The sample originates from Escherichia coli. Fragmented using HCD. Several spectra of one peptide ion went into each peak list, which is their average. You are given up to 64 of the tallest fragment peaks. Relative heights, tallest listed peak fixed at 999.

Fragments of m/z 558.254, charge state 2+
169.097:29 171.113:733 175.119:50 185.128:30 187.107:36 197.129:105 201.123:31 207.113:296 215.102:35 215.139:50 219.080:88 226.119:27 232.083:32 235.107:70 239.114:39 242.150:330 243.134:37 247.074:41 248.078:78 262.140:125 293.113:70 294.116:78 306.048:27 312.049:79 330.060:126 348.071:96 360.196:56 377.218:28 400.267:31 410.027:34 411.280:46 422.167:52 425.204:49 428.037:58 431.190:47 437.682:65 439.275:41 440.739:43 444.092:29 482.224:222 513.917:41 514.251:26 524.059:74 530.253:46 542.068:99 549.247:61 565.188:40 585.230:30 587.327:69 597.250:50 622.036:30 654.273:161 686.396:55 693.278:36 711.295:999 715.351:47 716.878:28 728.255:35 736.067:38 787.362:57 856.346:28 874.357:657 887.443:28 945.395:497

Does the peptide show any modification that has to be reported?
No, none to report.

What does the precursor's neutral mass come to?
1114.493 Da, obtained as 2 × (m/z − 1.00728).

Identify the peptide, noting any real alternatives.
- GLAYGGDGYDK, very high, 99%

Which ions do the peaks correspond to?
y(2) at 262.14; y(3) at 425.20; y(4) at 482.22; y(5) at 597.25; y(6) at 654.27; y(7) at 711.30; y(8) at 874.36; y(8)²⁺ at 437.68; y(9) at 945.40; b(2) at 171.11; b(3) at 242.15; y(7)-H2O at 693.28; y(8)-H2O at 856.35; prec-H2O²⁺ at 549.25; LA internal at 185.13; AY-CO internal at 207.11; AY internal at 235.11

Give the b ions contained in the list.
b2 and b3.

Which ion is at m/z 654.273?
Identity of m/z 654.273: y(6) - the last 6 residues (GDGYDK), charge 1+.